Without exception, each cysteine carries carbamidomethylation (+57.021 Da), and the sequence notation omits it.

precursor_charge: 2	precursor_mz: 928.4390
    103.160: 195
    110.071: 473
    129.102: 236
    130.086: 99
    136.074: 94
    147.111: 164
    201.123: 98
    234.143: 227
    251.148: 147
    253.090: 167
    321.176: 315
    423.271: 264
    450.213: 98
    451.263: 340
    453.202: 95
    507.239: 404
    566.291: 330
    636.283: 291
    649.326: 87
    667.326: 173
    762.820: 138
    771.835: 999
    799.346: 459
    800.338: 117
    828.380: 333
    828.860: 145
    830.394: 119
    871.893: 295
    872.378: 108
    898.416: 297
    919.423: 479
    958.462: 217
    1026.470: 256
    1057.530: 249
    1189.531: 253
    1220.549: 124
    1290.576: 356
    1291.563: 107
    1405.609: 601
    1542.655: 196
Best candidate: ISLHDTYQVYEGESSK (prob. 0.99)
Mods: none
Theoretical neutral mass: 1854.8636 Da
Mass error: -0.1 ppm
From protein: Tubby C-terminal domain-containing protein (AXG93_2752s1470, A0A176VUN4)
Species: Marchantia polymorpha
Residues the ladder does not order: none
Matched peaks:
- y13 2+, 771.835
- y12, 1405.609
- precursor-H2O 2+, 919.423
- immonium H, 110.071
- y7, 799.346
- y5, 507.239
- y11, 1290.576
- b4, 451.263
- y14 2+, 828.380
- b5, 566.291
- y3, 321.176
- y8, 898.416
- y15 2+, 871.893
- y6, 636.283
- a4, 423.271
- y9, 1026.470
- y10, 1189.531
- b9, 1057.530
- y1-H2O, 129.102
- y2, 234.143
- b8, 958.462
- y13, 1542.655
- int. HD, 253.090
- y1, 147.111
- int. LH, 251.148
- y13-H2O 2+, 762.820
- b7, 830.394
- y1-NH3, 130.086
- y4, 450.213
- b2, 201.123
- immonium Y, 136.074
- b6-H2O, 649.326

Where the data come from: The sample was obtained from Marchantia polymorpha. Proteolysis was carried out with trypsin. Fragmentation was carried out by HCD, with Q Exactive Plus as the instrument.